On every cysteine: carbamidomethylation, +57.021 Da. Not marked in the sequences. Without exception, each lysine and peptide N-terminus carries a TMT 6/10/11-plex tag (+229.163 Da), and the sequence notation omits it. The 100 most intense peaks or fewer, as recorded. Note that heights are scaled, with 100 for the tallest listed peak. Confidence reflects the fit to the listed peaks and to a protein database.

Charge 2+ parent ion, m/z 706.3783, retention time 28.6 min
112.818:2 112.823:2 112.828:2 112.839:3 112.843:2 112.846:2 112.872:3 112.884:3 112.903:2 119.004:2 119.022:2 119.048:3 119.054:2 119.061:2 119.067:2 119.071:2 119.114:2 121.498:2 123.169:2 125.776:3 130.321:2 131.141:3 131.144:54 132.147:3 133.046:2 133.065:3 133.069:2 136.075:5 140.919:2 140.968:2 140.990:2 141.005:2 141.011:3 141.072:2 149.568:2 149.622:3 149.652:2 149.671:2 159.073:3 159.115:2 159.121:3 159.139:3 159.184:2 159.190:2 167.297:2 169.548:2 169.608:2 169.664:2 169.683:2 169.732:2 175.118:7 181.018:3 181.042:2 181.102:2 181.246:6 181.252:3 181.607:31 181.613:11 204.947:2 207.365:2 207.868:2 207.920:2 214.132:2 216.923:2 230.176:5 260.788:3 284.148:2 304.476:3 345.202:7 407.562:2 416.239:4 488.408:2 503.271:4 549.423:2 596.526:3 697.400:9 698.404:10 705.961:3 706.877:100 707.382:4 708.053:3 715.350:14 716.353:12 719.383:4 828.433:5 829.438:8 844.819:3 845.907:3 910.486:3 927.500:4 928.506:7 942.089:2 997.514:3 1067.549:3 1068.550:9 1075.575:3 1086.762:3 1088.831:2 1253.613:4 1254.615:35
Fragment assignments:
- 131.144: reporter ion
- 715.350: b5
- 716.353: b5 M+1
- 697.400: y5
- 175.118: y1
- 345.202: b1
- 828.433: b6
- 136.075: imm. Y
- 416.239: b2
- 927.500: b7
- 503.271: b3
- 132.147: reporter ion M+1
- 131.141: reporter ion
- 1067.549: y9
Plausible peptides:
1. DASPDLVFYR	99%
Modified residues: only the fixed ones
Calculated monoisotopic mass: 1410.7346 Da
Share of listed intensity explained: 24%
Bonds covered: 7 of 9
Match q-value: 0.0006
Protein: Aerobic respiration control sensor protein ArcB (arcB, P58363)
Neutral mass: 1410.742 Da

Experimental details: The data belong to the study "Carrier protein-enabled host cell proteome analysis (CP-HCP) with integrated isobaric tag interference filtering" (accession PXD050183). The sample is from Escherichia coli. The sample: strain: DH5-alpha; material: cell lysate digest; medium: LB broth. The proteins underwent trypsin digestion. Peptides were fragmented with HCD and the spectra were recorded on Orbitrap Fusion.